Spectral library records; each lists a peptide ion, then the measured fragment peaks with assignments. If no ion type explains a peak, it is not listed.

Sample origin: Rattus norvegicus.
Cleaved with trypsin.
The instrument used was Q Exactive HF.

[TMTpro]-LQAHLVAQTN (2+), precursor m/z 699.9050
m=110.071 h=254 (H immonium)
m=200.103 h=27 (internal-QA)
m=212.103 h=11 (internal-QT-H2O)
m=213.160 h=13 (internal-LV)
m=216.098 h=12 (y2-H2O)
m=217.082 h=12 (y2-NH3)
m=230.114 h=11 (internal-QT)
m=234.108 h=56 (y2)
m=299.171 h=11 (internal-VAQ)
m=301.150 h=14 (internal-AQT)
m=305.214 h=14 (cleaved tag)
m=344.156 h=32 (y3-H2O)
m=345.141 h=13 (y3-NH3)
m=390.304 h=10 (a1)
m=415.194 h=11 (y4-H2O)
m=418.298 h=42 (b1)
m=546.357 h=100 (b2)
m=589.399 h=27 (a3)
m=617.394 h=364 (b3)
m=726.458 h=428 (a4)
m=754.453 h=1000 (b4)
m=839.542 h=96 (a5)
m=867.537 h=477 (b5)
m=938.610 h=58 (a6)
m=966.605 h=254 (b6)
m=1037.643 h=157 (b7)
m=1165.702 h=41 (b8)
m=1248.738 h=18 (b9-H2O)
Estimated confidence: very high

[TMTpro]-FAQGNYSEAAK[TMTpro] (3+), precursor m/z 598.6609
m=115.086 h=30 (internal-AA-CO)
m=120.081 h=27 (F immonium)
m=136.076 h=1000 (Y immonium)
m=143.082 h=21 (internal-AA)
m=144.077 h=21 (internal-GN-CO)
m=172.072 h=84 (internal-GN)
m=173.092 h=29 (internal-EA-CO)
m=183.076 h=26 (internal-EA-H2O)
m=189.087 h=65 (internal-SE-CO)
m=199.071 h=58 (internal-SE-H2O)
m=200.103 h=31 (internal-AQ)
m=201.087 h=17 (internal-EA)
m=217.082 h=129 (internal-SE)
m=223.108 h=33 (internal-YS-CO)
m=233.092 h=92 (internal-YS-H2O)
m=251.103 h=34 (internal-YS)
m=288.119 h=65 (internal-SEA)
m=300.130 h=19 (internal-QGN)
m=305.215 h=163 (cleaved tag)
m=335.136 h=24 (internal-GNY)
m=424.288 h=88 (a1)
m=451.320 h=975 (y1)
m=452.283 h=530 (b1)
m=495.325 h=37 (a2)
m=522.357 h=993 (y2)
m=523.320 h=935 (b2)
m=593.394 h=759 (y3)
m=623.383 h=78 (a3)
m=651.379 h=926 (b3)
m=691.377 h=33 (b4-NH3)
m=704.427 h=89 (y4-H2O)
m=708.400 h=584 (b4)
m=722.437 h=360 (y4)
m=791.459 h=25 (y5-H2O)
m=794.448 h=88 (a5)
m=805.416 h=75 (b5-NH3)
m=809.469 h=321 (y5)
m=822.443 h=592 (b5)
m=957.512 h=22 (a6)
m=985.505 h=35 (b6)
m=1054.526 h=53 (b7-H2O)
m=1072.537 h=23 (b7)
Estimated confidence: very high